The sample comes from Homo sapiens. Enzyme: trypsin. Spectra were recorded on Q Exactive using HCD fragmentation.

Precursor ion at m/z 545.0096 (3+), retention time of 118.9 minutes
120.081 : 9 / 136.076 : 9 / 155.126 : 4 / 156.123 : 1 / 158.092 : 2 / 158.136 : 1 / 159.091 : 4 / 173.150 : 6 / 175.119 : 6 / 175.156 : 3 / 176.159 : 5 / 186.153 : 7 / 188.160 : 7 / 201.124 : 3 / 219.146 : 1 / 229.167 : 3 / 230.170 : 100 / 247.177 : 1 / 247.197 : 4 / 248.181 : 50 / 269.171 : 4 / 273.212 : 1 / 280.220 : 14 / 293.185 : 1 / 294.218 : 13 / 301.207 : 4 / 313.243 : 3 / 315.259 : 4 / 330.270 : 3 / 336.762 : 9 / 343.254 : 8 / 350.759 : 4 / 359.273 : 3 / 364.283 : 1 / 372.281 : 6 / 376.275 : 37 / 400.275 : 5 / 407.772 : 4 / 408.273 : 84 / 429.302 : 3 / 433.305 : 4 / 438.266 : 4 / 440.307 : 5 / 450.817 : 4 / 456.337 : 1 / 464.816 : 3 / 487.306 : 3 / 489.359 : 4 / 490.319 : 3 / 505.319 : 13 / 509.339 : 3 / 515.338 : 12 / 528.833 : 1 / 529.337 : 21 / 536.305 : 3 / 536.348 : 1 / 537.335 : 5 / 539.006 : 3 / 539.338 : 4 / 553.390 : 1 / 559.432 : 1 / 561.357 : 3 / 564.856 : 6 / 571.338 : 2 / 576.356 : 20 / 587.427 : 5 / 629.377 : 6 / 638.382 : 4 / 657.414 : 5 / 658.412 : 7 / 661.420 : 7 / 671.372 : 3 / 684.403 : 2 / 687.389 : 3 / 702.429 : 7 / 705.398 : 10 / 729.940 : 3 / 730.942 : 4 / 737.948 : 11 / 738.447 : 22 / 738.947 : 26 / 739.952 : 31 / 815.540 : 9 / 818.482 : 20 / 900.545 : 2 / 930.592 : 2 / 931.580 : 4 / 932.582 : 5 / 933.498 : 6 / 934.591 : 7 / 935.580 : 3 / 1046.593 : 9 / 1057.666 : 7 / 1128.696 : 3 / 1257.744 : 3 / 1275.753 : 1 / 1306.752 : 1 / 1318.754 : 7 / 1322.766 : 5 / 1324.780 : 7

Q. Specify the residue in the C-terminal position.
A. K, lysine.

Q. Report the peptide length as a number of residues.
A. The peptide has 8 residues.

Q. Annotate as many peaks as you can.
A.
- tag ion, 230.170
- b(1)²⁺, 294.218
- b(2)²⁺, 350.759
- y(1), 376.275
- b(3)²⁺, 408.273
- b(4)²⁺, 464.816
- y(2)-H2O, 487.306
- y(2), 505.319
- b(5)²⁺, 529.337
- precursor-H2O³⁺, 539.006
- precursor-NH3³⁺, 539.338
- a(1), 559.432
- b(6)²⁺, 564.856
- y(3), 576.356
- b(1), 587.427
- b(7)²⁺, 629.377
- y(4)-H2O, 687.389
- y(4), 705.398
- b(3), 815.540
- y(5), 818.482
- y(7), 1046.593
- b(5), 1057.666
- b(6), 1128.696
- b(7), 1257.744

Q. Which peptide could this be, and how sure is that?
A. [+229.1629]-K[+229.1629]IDLEAEK[+229.1629]
Probability: 99%
Also possible: none in contention

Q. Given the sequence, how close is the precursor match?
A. Error in ppm: +0.2 (calculated m/z 545.0095).

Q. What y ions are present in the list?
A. y1, y2, y3, y4, y5 and y7.

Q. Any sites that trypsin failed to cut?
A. Uncut after K1; total 1.